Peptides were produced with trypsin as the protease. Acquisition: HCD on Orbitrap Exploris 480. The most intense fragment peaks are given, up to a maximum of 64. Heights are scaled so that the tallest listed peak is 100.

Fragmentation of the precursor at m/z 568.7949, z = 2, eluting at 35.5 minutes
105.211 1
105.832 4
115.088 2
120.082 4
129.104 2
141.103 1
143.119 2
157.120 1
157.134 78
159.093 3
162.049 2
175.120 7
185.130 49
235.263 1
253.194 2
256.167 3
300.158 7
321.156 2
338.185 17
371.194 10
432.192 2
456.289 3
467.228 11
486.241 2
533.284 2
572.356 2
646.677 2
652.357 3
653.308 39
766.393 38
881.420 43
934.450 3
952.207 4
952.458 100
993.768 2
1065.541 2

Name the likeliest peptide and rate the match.
ALADLWEYR
Assignment confidence: 99%

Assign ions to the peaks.
- 157.134: a2
- 159.093: W immonium
- 175.120: y1
- 185.130: b2
- 256.167: b3
- 300.158: internal LAD
- 321.156: y2-NH3
- 338.185: y2
- 371.194: b4
- 467.228: y3
- 486.241: internal ADLW
- 653.308: y4
- 766.393: y5
- 881.420: y6
- 934.450: y7-H2O
- 952.458: y7
- 1065.541: y8

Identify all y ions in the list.
y1, y2, y3, y4, y5, y6, y7 and y8.

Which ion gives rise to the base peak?
The identity of the m/z 952.458 peak is y7: the last 7 residues (ADLWEYR), charge 1+.

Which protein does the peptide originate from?
Dissimilatory sulfite reductase alpha subunit (SAMN02745218_01408, A0A1M4YPN8, Desulfofundulus australicus), residues 151 to 159; it is shared, with other genes numbering 1.

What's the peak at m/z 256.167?
m/z 256.167 = b3; the first 3 residues (ALA), charge 1+.